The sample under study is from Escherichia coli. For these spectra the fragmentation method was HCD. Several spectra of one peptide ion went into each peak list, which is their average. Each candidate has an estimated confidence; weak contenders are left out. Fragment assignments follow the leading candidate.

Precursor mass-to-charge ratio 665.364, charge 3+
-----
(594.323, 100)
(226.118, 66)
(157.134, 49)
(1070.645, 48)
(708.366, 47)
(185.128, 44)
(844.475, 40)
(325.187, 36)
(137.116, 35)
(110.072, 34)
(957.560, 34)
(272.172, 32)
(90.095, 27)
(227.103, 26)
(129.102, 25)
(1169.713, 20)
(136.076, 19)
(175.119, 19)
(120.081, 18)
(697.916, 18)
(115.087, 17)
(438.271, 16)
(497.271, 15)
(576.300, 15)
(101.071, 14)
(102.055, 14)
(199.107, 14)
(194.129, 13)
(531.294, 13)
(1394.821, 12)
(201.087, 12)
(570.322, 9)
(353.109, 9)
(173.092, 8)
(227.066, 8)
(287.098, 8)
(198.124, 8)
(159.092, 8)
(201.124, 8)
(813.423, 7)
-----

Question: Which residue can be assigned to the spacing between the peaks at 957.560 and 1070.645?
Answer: The match is leucine or isoleucine (L/I): gap 113.085, residue mass 113.084.

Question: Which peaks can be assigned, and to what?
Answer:
y4: 497.271
y5: 594.323
y6: 708.366
y7: 844.475
y8: 957.560
y9: 1070.645
y10: 1169.713
y12: 1394.821
y12++: 697.916
b2: 185.128
a2: 157.134
internal-AE-CO: 173.092
internal-PQ-CO: 198.124
internal-AE: 201.087
internal-PQ: 226.118
internal-DGN: 287.098
internal-PQV: 325.187
internal-PQVL: 438.271
Q immonium: 101.071
E immonium: 102.055

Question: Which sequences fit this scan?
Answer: {"IAEDGNPQVLIK(+8.01)NPPSQR(+10.01)": "99%"}